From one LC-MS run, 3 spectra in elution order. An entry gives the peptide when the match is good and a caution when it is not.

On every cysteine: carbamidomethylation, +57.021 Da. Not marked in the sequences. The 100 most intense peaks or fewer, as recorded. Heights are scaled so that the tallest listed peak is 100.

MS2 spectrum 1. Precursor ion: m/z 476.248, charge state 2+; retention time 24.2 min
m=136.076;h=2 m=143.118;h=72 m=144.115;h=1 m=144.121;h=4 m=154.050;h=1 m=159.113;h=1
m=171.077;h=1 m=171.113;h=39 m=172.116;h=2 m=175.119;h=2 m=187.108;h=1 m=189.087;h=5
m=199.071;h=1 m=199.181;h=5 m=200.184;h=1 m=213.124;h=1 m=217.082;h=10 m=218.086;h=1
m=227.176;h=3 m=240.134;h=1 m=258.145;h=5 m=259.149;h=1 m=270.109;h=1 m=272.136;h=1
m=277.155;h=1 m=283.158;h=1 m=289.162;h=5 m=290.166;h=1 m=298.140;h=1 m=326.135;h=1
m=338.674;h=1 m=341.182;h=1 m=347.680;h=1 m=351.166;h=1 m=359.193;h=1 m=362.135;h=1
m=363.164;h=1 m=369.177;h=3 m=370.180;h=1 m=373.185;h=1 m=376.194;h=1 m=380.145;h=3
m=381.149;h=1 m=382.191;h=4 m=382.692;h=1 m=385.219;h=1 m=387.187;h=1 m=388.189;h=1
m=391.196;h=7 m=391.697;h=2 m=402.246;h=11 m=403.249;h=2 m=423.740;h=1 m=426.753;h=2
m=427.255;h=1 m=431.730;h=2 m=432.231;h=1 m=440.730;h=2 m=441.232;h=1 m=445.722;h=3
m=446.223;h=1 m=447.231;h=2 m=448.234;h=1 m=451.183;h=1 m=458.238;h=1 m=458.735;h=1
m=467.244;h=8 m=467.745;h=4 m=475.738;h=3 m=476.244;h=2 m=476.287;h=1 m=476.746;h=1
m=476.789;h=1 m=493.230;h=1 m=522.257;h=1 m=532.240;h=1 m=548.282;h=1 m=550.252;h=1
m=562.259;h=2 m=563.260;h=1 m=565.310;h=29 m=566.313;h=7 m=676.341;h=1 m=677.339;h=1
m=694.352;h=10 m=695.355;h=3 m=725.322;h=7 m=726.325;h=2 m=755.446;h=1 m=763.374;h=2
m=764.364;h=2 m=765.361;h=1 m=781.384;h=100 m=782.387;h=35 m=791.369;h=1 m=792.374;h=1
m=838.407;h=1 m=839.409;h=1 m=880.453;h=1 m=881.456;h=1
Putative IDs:
#1 AVSEYLNR 99%
Mods: none | Formula: C41H66N12O14 | Calculated monoisotopic mass: 950.4821 Da | Explained intensity: 89%
Peak assignments: 175.119 -> y1; 289.162 -> y2; 402.246 -> y3; 565.310 -> y4; 283.158 -> y4 2+; 694.352 -> y5; 347.680 -> y5 2+; 781.384 -> y6; 391.196 -> y6 2+; 880.453 -> y7; 440.730 -> y7 2+; 171.113 -> b2; 258.145 -> b3; 387.187 -> b4; 550.252 -> b5; 272.136 -> y2-NH3; 385.219 -> y3-NH3; 548.282 -> y4-NH3; 676.341 -> y5-H2O; 338.674 -> y5-H2O 2+; 763.374 -> y6-H2O; 764.364 -> y6-NH3; 382.191 -> y6-H2O 2+; 240.134 -> b3-H2O; 369.177 -> b4-H2O; 532.240 -> b5-H2O; 143.118 -> a2; 359.193 -> a4; 522.257 -> a5; 467.244 -> precursor-H2O 2+; 159.113 -> internal VS-CO; 187.108 -> internal VS; 189.087 -> internal SE-CO; 199.071 -> internal SE-H2O; 217.082 -> internal SE; 277.155 -> internal YL; 362.135 -> internal SEY-H2O; 380.145 -> internal SEY; 493.230 -> internal SEYL; 136.076 -> immonium Y; 144.121 -> a2 isotope; 172.116 -> b2 isotope; 218.086 -> internal SE isotope; 259.149 -> b3 isotope; 290.166 -> y2 isotope; 370.180 -> b4-H2O isotope; 381.149 -> internal SEY isotope; 382.692 -> y6-H2O 2+ isotope; 388.189 -> b4 isotope; 391.697 -> y6 2+ isotope; 403.249 -> y3 isotope; 441.232 -> y7 2+ isotope; 467.745 -> precursor-H2O 2+ isotope; 566.313 -> y4 isotope; 677.339 -> y5-H2O isotope; 695.355 -> y5 isotope; 765.361 -> y6-NH3 isotope; 782.387 -> y6 isotope; 881.456 -> y7 isotope

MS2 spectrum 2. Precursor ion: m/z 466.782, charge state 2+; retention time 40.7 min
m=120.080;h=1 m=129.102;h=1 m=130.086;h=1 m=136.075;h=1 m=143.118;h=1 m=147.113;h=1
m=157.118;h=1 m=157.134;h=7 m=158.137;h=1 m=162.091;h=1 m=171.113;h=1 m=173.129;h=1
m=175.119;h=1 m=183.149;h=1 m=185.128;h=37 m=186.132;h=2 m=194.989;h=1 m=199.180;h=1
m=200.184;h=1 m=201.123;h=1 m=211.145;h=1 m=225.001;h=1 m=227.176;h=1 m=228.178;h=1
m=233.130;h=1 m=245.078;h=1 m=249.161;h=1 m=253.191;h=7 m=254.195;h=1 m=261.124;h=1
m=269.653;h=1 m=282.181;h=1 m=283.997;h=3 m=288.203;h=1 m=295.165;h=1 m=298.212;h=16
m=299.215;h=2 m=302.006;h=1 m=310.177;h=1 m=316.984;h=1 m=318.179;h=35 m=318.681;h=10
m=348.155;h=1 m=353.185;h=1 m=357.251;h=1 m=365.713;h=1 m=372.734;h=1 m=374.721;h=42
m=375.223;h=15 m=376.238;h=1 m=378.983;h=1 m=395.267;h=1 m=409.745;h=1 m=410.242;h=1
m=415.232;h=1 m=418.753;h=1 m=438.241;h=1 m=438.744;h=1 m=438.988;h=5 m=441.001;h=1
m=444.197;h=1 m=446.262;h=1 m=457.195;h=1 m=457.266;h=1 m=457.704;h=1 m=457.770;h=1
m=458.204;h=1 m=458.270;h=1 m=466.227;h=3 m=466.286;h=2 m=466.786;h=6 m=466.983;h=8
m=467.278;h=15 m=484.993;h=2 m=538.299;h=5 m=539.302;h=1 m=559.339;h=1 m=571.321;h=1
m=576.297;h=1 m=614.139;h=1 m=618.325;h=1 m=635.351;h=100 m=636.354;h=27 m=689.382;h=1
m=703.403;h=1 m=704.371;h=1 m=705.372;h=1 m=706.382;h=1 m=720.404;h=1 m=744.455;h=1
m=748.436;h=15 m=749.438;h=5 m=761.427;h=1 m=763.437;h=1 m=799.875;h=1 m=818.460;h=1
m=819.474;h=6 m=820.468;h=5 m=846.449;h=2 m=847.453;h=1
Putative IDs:
#1 LALPYSLR 99%
Mods: none | Formula: C44H73N11O11 | Calculated monoisotopic mass: 931.5491 Da | Explained intensity: 82%
Peak assignments: 175.119 -> y1; 288.203 -> y2; 538.299 -> y4; 269.653 -> y4 2+; 635.351 -> y5; 318.179 -> y5 2+; 748.436 -> y6; 374.721 -> y6 2+; 819.474 -> y7; 410.242 -> y7 2+; 185.128 -> b2; 298.212 -> b3; 395.267 -> b4; 618.325 -> y5-NH3; 365.713 -> y6-H2O 2+; 157.134 -> a2; 458.270 -> precursor-NH3 2+; 466.786 -> precursor 2+; 173.129 -> internal SL-CO; 183.149 -> internal LP-CO; 201.123 -> internal SL; 211.145 -> internal LP; 233.130 -> internal PY-CO; 261.124 -> internal PY; 282.181 -> internal ALP; 348.155 -> internal PYS; 136.075 -> immonium Y; 158.137 -> a2 isotope; 186.132 -> b2 isotope; 299.215 -> b3 isotope; 318.681 -> y5 2+ isotope; 375.223 -> y6 2+ isotope; 539.302 -> y4 isotope; 636.354 -> y5 isotope; 749.438 -> y6 isotope

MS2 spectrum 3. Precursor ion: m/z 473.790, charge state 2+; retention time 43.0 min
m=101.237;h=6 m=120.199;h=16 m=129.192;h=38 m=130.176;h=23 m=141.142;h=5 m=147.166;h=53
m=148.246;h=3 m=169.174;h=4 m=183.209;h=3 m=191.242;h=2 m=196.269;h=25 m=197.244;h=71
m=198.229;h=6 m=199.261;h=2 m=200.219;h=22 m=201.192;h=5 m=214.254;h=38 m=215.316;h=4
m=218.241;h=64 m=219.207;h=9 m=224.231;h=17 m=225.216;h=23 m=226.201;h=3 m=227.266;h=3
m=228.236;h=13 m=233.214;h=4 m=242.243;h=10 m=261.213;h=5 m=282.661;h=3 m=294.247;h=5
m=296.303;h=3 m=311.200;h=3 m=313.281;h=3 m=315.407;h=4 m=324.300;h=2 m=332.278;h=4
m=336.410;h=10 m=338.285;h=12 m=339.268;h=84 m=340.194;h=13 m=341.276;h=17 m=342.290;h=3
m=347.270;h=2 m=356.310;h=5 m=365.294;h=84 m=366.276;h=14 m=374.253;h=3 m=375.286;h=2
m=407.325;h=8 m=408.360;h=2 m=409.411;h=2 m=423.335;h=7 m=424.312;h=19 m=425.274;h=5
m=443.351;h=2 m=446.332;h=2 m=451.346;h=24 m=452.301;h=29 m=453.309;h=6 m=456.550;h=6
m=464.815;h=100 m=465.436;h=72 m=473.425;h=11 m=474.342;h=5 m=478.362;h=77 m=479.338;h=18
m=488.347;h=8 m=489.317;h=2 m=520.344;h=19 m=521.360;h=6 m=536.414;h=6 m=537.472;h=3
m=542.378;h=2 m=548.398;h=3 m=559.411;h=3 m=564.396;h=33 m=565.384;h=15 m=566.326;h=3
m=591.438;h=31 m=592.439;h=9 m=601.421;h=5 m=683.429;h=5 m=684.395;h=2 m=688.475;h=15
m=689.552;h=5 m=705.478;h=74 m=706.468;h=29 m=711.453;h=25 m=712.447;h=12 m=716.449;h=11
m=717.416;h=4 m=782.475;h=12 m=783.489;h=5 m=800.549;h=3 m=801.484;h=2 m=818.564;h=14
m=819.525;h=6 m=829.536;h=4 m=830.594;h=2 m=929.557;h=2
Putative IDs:
#1 QLNLLFAK 60%
#2 something unlisted 40%
Peak assignments: 801.484 -> y7-NH3

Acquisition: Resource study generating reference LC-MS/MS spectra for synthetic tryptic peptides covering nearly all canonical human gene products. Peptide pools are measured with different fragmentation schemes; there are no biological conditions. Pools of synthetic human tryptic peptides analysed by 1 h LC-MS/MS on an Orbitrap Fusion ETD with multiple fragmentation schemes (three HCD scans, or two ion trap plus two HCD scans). Recorded for this sample: run type: standard. Fragment ions were generated by HCD. Source: synthetic peptides.